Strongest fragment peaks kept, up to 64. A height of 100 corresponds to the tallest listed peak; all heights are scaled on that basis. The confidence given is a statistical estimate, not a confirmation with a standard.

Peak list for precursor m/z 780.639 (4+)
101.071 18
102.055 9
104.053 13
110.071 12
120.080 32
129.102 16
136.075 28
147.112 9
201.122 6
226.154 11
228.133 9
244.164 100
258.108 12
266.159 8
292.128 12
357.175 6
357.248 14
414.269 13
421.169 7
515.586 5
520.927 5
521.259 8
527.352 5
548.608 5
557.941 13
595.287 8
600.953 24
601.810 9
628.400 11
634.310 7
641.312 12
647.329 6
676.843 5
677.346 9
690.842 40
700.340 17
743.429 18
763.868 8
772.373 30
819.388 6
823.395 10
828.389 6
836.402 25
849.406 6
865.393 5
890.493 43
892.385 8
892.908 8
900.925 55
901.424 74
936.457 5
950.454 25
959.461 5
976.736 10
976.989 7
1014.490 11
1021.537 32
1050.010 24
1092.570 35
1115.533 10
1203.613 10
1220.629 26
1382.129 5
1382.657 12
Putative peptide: HKNSQLDKNSEVYQEVQAMFDTLGIPK (prob. 99%)
Formula: C136H215N37O45S
Intensity explained: 87%
Cleavages seen: 19 of 26
Observed mass: 3118.527 Da
Order taken from the database: H1-K2, N3-Q5, L6-D7, K8-E11
Fragment annotation: {"244.164": "y2", "901.424": "b15(2+)+i", "900.925": "b15(2+)", "890.493": "y8", "690.842": "b12(2+)", "1092.570": "y10", "120.080": "immonium F", "1021.537": "y9", "772.373": "b13(2+)", "136.075": "immonium Y", "1220.629": "y11", "836.402": "b14(2+)", "950.454": "b16(2+)", "600.953": "b15(3+)", "1050.010": "b18(2+)", "101.071": "immonium Q", "743.429": "y7", "700.340": "b18(3+)", "129.102": "y1-H2O", "357.248": "y3", "557.941": "b14(3+)", "414.269": "y4", "104.053": "immonium M", "641.312": "b11(2+)", "292.128": "int(YQ)", "258.108": "int(QE)", "110.071": "immonium H", "226.154": "y2-H2O", "1014.490": "b17(2+)", "628.400": "y6", "1203.613": "y11-NH3", "823.395": "b7", "1115.533": "b19(2+)", "147.112": "y1", "102.055": "immonium E", "228.133": "int(VQ)", "601.810": "y11-H2O(2+)", "266.159": "b2", "763.868": "b13-NH3(2+)", "595.287": "b5", "421.169": "int(YQE)", "357.175": "int(QLD)", "527.352": "y5", "959.461": "b25(3+)"}

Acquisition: In terms of species, the sample is from Homo sapiens. Sample conditions: extract: whole proteome; method: triplex SILAC (light/medium/heavy), basic reversed-phase fractionation, Q Exactive; silac mix: light lenalidomide 1 uM, medium lenalidomide 10 uM, heavy DMSO; fraction: 23. The protease here was trypsin. Note that fragmentation was by HCD.